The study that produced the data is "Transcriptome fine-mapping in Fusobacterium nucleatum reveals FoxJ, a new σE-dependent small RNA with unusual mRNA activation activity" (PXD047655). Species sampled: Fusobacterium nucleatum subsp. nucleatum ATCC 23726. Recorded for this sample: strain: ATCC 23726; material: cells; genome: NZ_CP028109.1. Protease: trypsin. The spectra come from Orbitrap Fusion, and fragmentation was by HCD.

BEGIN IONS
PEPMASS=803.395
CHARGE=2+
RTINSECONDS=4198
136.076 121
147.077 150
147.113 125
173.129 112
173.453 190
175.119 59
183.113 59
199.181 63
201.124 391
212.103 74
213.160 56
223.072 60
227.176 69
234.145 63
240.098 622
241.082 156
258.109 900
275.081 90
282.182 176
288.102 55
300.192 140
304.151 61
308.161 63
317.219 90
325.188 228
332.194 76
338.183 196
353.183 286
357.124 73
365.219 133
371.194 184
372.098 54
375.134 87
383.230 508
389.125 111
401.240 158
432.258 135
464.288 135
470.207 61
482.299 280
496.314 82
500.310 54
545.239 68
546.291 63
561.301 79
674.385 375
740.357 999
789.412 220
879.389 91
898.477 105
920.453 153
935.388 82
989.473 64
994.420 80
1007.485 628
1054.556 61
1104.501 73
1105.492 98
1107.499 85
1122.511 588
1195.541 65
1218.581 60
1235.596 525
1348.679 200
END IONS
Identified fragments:
258.109 b2
1007.485 y8
240.098 b2-H2O
1122.511 y9
1235.596 y10
674.385 y5
353.183 b3-H2O
789.412 y6
1348.679 y11
371.194 b3
241.082 b2-NH3
920.453 y7
432.258 y3
147.113 y1
1105.492 y9-NH3
561.301 y4
1104.501 y9-H2O
227.176 int(IL)
989.473 y8-H2O
199.181 int(IL-CO)
1218.581 y10-NH3
Proposed peptide: EQILDSMDLEREK
Chance of being right: 99%
Mods: none; Elemental formula: C66H112N18O26S; Share of listed intensity explained: 49%; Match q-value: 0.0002; From protein: Elongation factor 4 (lepA, Q8RFD1); Protein positions: 44-56; Taxon: Fusobacterium nucleatum